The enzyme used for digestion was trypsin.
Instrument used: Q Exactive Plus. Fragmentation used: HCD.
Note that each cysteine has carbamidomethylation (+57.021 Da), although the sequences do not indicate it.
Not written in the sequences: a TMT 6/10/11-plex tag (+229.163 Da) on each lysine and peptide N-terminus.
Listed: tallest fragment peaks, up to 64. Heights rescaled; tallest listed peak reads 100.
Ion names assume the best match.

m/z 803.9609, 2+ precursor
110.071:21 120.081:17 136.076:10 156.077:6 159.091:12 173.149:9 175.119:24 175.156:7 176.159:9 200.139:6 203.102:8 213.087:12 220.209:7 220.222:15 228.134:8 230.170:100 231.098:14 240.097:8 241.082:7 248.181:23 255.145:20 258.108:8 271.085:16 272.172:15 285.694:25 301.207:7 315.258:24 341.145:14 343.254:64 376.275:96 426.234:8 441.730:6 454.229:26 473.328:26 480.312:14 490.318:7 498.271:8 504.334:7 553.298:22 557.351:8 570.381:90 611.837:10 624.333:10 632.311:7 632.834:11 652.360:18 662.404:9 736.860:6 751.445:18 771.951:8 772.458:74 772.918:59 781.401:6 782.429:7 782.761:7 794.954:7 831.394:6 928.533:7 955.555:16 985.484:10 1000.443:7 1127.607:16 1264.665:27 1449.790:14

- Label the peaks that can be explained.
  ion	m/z
y1 +R	175.12
y2 +P	272.17
y8	955.56
y10 +GD	1127.61
y11 +H	1264.67
y11 2+	632.83
b1 +L	343.25
b2 +H	480.31
b4 +GD	652.36
b5 +E	781.40
b6 2+ +T	441.73
b7 2+ +L	498.27
b9 2+ +LN	611.84
y2-NH3	255.15
a1	315.26
precursor-H2O 2+	794.95
imm. H	110.07
tag ion	230.17

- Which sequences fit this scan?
  LHGDETLLNLPR
Estimated probability: 0.99